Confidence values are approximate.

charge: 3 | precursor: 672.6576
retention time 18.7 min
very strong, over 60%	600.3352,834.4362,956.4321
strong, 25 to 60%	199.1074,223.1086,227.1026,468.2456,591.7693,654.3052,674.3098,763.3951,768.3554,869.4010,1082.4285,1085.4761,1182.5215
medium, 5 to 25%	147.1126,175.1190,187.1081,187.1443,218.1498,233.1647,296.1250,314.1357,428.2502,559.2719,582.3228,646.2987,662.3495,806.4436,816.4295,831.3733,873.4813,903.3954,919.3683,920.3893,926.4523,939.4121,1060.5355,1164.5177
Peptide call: KGEITAYAPESTNGESYAK
Estimated probability: 0.99
Modifications: none | Chemical formula: C87H134N22O33 | Calculated mass: 2014.9484 Da | Bond coverage: 12 of 18 | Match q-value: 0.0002 | Protein: Sulfhydryl oxidase (Qsox1, Q7JQR3) | Taxon: Drosophila melanogaster | Precursor neutral mass: 2014.951 Da | Order not fixed by the main ion series: K1-I4, T5-A6, G14-E15, S16-Y17
Peak annotations: 834.44 b8, 600.34 b6, 956.43 y9, 763.40 b7, 227.10 internal PE, 199.11 internal PE-CO, 1182.52 y11, 768.36 y7, 1085.48 y10, 468.25 y4, 591.77 y11^2, 654.31 y6, 869.40 y8, 218.15 y2, 147.11 y1, 806.44 a8, 816.43 b8-H2O, 296.13 internal PES-H2O, 428.25 b4, 939.41 y9-NH3, 314.14 internal PES, 582.32 b6-H2O, 1060.54 b10, 1164.52 y11-H2O

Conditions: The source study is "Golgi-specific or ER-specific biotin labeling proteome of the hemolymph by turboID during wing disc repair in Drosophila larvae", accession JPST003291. Organism: Drosophila melanogaster. Sample details: material: larval hemolymph; genotype: fat body Mgat2-V5-TurboID (Golgi-targeted); treatment: wing disc ablation. For digestion, trypsin was used. MS/MS on Q Exactive, fragmentation by HCD.